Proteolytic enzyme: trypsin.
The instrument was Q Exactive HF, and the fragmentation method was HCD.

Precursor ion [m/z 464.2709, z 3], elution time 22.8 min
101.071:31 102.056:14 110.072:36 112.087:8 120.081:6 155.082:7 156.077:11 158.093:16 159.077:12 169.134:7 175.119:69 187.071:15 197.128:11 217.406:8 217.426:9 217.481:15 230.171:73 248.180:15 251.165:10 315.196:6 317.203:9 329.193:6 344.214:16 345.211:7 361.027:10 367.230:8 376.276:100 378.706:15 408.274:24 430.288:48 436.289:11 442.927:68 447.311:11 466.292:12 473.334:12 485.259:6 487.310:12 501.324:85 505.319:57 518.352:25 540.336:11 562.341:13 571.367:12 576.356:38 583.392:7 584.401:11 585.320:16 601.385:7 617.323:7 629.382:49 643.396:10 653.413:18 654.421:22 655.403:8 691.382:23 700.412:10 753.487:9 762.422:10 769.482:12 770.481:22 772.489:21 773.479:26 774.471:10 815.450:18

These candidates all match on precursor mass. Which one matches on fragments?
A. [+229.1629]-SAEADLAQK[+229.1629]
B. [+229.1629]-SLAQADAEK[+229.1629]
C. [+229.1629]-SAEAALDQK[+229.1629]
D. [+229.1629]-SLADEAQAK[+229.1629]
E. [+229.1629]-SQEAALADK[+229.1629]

(B)

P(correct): 0.99
Ions assigned: 101.07 = immonium Q, 102.06 = immonium E, 230.17 = intact tag, 317.20 = b1, 376.28 = y1, 430.29 = b2, 473.33 = a3, 487.31 = y2-18, 501.32 = b3, 505.32 = y2, 576.36 = y3, 601.39 = a4, 629.38 = b4, 691.38 = y4, 700.41 = b5, 762.42 = y5, 815.45 = b6